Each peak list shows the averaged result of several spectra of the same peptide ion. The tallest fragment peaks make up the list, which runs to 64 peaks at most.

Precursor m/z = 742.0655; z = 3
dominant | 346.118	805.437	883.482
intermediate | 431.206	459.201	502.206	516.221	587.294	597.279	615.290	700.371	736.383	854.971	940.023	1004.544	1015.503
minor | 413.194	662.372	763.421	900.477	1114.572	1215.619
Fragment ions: y6 (662.372) | y7 (763.421) | y8 (900.477) | y9 (1015.503) | y10 (1114.572) | y11 (1215.619) | y13++ (700.371) | y15++ (805.437) | y16++ (854.971) | y17++ (883.482) | y18++ (940.023) | y19++ (1004.544) | b3 (346.118) | b4 (459.201) | b5 (516.221) | b6 (615.290) | b6-H2O (597.279) | a4 (431.206) | a6 (587.294) | parent-NH3+++ (736.383)
Potential peptides:
1) TDEIGVPLAITVDHTTSVTVR (confidence 99%)
Elemental formula: C96H162N26O34
Theoretical neutral mass: 2223.1747 Da
Explained intensity: 97%
Backbone bonds with an ion: 12 of 20

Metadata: Sample source (organism): Zea mays. Peptides were fragmented with CID.